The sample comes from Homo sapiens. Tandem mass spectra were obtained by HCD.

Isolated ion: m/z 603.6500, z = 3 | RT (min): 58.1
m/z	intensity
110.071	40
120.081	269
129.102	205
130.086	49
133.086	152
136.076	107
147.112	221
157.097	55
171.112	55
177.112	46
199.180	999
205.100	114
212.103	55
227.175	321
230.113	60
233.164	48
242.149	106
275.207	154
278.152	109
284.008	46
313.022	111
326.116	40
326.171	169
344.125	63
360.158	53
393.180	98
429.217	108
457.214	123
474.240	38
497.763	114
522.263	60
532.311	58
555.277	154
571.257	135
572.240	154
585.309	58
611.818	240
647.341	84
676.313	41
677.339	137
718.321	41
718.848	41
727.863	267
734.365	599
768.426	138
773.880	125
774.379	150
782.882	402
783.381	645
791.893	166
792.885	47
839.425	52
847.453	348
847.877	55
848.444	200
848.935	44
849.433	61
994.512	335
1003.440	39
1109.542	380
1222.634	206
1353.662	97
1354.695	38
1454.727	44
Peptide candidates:
- LLQTMLDFLSDQEKK (very likely)
Modifications: none | Formula: C80H133N19O26S | Calculated monoisotopic mass: 1807.9390 Da | Share of listed intensity explained: 73% | Protein match: Trafficking protein particle complex subunit 9 (TRAPPC9, Q96Q05) | Residues whose order the peaks leave open: Q12-E13
Matched peaks:
- 120.08: immonium F
- 129.10: y1-H2O
- 130.09: y1-NH3
- 147.11: y1
- 199.18: a2
- 212.10: internal QT-H2O
- 227.18: b2
- 230.11: internal QT
- 242.15: internal LQ
- 275.21: y2
- 360.16: internal MLD
- 474.24: internal LQTM
- 497.76: y8++
- 532.31: y4
- 555.28: y9++
- 611.82: y10++
- 647.34: y5
- 677.34: y11++
- 718.85: y12-H2O++
- 727.86: y12++
- 734.37: y6
- 782.88: y13-H2O++
- 783.38: y13-NH3++
- 791.89: y13++
- 839.43: y14-H2O++
- 847.45: y7
- 848.44: y14++
- 994.51: y8
- 1109.54: y9
- 1222.63: y10
- 1353.66: y11
- 1454.73: y12